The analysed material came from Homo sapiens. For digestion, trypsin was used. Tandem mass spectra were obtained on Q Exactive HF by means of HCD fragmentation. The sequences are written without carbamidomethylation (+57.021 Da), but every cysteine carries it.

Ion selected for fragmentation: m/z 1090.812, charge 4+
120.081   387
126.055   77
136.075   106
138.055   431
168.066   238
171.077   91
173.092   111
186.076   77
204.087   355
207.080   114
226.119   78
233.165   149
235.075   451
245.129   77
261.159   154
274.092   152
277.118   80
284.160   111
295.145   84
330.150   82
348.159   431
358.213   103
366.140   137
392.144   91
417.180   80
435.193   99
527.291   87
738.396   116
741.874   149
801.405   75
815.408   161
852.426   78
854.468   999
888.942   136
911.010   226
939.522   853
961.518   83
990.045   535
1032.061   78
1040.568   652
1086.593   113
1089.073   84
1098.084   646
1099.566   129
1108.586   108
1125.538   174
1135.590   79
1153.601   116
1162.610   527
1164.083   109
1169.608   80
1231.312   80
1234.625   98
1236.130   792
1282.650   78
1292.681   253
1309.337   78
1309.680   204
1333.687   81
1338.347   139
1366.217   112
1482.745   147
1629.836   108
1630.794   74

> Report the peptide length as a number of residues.
39 residues in total.

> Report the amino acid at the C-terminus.
That is arginine (R).

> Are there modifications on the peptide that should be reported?
Yes (oxidation on M1).

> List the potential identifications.
1) M[Oxidation]SLSSFSVNRPFLFFIFEDTTGLPLFVGSVRNPNPSAPR: 99%

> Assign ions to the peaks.
imm. F (120.081) | b2-CH4SO (171.077) | a2 (207.080) | internal FL-CO (233.165) | b2 (235.075) | internal PF (245.129) | internal FL (261.159) | internal FE (277.118) | b3-CH4SO (284.160) | internal FF (295.145) | b3-H2O (330.150) | b3 (348.159) | internal PFL (358.213) | internal FED (392.144) | b4-H2O (417.180) | b4 (435.193) | y5 (527.291) | y7 (738.396) | b13++ (741.874) | b14++ (815.408) | y8 (852.426) | y16++ (854.468) | b15++ (888.942) | y17++ (911.010) | y18++ (939.522) | y19++ (990.045) | y20-NH3++ (1032.061) | y20++ (1040.568) | y21-H2O++ (1089.073) | y21++ (1098.084) | b10 (1125.538) | y22-H2O++ (1153.601) | y22++ (1162.610) | y33+++ (1231.312) | y12-NH3 (1234.625) | y23++ (1236.130) | y24++ (1292.681) | y13-NH3 (1333.687) | y25++ (1366.217) | b13 (1482.745)

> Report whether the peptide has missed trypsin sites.
The number of missed sites is 1: after R31.

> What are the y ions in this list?
y5, y7, y8, y16, y17, y18, y19, y20, y21, y22, y23, y24, y25 and y33.